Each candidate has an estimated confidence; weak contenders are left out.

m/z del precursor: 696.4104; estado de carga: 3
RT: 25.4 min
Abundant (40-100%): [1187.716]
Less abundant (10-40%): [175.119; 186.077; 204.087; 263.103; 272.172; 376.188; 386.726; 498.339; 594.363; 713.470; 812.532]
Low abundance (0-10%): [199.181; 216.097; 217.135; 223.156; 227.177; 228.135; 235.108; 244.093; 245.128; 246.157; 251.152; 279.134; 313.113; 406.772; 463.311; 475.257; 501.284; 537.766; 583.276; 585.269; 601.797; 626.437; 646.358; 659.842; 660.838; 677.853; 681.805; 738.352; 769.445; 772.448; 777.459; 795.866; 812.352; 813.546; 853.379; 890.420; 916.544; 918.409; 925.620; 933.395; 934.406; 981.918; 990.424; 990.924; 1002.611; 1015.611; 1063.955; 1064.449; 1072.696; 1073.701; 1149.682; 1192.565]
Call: HLISVPYKFPKPLYTKR
Reliability: very likely
Modifications: none | Bond coverage: 6 of 16 | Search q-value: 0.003 | Observed mass: 2086.209 Da
What each peak is: y(1) at 175.119; y(8) at 1002.611; y(6) at 777.459; b(2) at 251.152; a(2) at 223.156; y(12)^2 at 769.445; b(4)-H2O^2 at 217.135; y(9) at 1149.682

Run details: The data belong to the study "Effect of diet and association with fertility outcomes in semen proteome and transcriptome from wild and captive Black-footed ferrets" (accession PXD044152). The sample was taken from Mustela nigripes. Semen from wild and captive black-footed ferrets kept on different diets (wild prairie dog diet, control horsemeat diet, vitamin E supplemented diet, carcass diet) was profiled by proteomics and transcriptomics to explore links between diet, captivity and fertility. For proteomics, semen from animals of the same diet group was pooled because protein amounts were small. Sample conditions: material: semen (pooled by diet group); method: C18 nanoLC 60 min, Orbitrap Exploris 480, data-dependent acquisition. The protease here was trypsin.